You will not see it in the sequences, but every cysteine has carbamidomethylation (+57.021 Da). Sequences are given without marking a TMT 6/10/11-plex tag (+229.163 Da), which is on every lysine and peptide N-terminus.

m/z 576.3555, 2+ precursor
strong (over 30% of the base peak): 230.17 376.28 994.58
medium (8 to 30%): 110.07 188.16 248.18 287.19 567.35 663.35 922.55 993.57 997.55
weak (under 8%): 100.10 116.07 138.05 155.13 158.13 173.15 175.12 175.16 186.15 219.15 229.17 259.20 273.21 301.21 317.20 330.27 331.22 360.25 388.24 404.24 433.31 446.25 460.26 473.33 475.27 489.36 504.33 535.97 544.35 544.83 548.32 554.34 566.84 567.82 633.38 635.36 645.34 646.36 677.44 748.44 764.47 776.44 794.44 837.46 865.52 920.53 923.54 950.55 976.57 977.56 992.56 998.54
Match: GTSTSIK, 0.95
Molecular formula: C44[13C]8H92N10[15N]2O16; Monoisotopic mass: 1150.6963 Da; Explained intensity: 42%; Precursor neutral mass: 1150.696 Da; Specificity: one end was not made by the enzyme
What each peak is: 230.17 is cleaved tag | 259.20 is a1 | 287.19 is b1 | 360.25 is a2 | 376.28 is y1 | 388.24 is b2 | 475.27 is b3 | 489.36 is y2 | 567.35 is precursor-18^2 | 635.36 is a5 | 645.34 is b5-18 | 663.35 is b5 | 677.44 is y4 | 748.44 is a6 | 764.47 is y5 | 776.44 is b6 | 865.52 is y6

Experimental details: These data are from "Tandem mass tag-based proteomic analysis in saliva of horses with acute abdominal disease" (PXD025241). Sample origin: Equus caballus. Sample details: material: saliva; mixed conditions: acute abdominal disease and healthy horses with pooled internal standard. Peptides were produced with trypsin as the protease. MS used: Q Exactive Plus.